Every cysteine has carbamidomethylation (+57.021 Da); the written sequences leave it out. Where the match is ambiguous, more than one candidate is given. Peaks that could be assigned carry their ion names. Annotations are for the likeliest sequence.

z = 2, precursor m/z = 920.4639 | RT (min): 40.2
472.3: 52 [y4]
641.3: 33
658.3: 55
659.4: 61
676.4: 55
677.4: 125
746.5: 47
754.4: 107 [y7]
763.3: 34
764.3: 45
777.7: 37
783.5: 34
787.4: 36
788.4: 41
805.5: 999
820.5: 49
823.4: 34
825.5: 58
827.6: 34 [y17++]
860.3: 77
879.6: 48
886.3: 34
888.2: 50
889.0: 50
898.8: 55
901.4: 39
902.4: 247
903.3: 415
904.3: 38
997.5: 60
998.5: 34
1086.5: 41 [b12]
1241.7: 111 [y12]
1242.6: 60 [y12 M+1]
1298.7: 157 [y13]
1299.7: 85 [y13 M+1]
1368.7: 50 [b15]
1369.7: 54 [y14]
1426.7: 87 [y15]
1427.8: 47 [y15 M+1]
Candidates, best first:
* ADVQGAGPFATAGPQPIDK	secure
Mods: none
Molecular formula: C81H126N22O27
Calculated monoisotopic mass: 1838.9163 Da
Precursor error: -1.6 ppm
Intensity explained: 23%
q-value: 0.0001
Species: Chlamydomonas reinhardtii
Order taken from the database: A1-D2, V3-Q4, P8-A12, G13-Q15, P16-K19

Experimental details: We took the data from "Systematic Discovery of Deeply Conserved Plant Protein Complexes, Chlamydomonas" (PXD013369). Species of origin: Chlamydomonas reinhardtii. The sample: run type: fraction series; material: whole cells; fraction: 50. Proteolysis: trypsin. Fragmented by CID. Low-resolution MS/MS; allow 0.5 m/z on fragment masses.